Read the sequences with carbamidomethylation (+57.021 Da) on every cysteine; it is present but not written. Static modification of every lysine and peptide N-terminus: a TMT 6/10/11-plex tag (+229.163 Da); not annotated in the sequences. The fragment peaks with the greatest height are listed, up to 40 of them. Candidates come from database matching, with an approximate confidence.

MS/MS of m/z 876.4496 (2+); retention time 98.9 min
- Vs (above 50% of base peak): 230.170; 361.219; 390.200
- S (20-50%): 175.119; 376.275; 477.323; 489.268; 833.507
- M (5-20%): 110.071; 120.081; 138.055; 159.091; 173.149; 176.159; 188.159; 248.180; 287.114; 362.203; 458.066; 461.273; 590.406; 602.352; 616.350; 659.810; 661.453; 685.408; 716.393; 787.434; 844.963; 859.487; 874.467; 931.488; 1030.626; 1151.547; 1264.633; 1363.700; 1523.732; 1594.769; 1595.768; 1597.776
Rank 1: CVINASGPFTDSVR
Posterior probability: 0.99
Runners-up: n/a
Bond coverage: 9 of 13
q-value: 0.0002
Protein match: Glycerol-3-phosphate dehydrogenase, mitochondrial (Gpd2, Q64521)
Position in protein: 285-298
Taxon: Mus musculus
Measured neutral mass: 1750.885 Da
Peak labels: F immonium = 120.081 | y1 = 175.119 | cleaved tag = 230.170 | y3 = 361.219 | a1 = 362.203 | b1 = 390.200 | a2 = 461.273 | b2 = 489.268 | b3 = 602.352 | b4 = 716.393 | b5 = 787.434 | b6 = 874.467 | b7 = 931.488

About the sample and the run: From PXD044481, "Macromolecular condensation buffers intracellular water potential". Sample source (organism): Mus musculus. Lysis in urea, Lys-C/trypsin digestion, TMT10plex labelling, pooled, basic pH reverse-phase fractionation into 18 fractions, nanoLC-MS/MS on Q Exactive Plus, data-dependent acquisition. Conditions of this sample: material: primary lung fibroblasts; tmt channels: control, hypoosmotic, hyperosmotic, low temperature, high temperature (duplicates) mixed in one run. The digestion used trypsin. Fragment ions were generated by HCD.